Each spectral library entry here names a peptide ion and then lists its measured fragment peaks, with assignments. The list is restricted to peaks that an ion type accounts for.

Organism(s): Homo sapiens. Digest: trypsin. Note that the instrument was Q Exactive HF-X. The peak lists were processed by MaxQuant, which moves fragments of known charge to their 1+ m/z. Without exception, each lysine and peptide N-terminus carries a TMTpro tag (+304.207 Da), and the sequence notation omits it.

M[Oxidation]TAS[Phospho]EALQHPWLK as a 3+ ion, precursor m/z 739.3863
110.072 89 imm H
159.092 3 imm W
235.119 8 internal HP
256.144 10 internal PW-CO
284.139 19 internal PW
305.214 6 cleaved tag
451.320 45 y1
452.250 3 b1
553.299 4 b2
560.338 4 b3-CH4SO
564.404 40 y2
624.336 5 b3
693.356 4 b4-H3PO4
750.484 27 y3
822.398 18 b5-H3PO4
847.536 100 y4
893.436 32 b6-H3PO4
984.595 4 y5
991.412 3 b6
1006.520 14 b7-H3PO4
1104.499 4 b7
1134.579 19 b8-H3PO4
1271.637 6 b9-H3PO4
1565.875 5 y11-H3PO4
Chance of being right: 0.99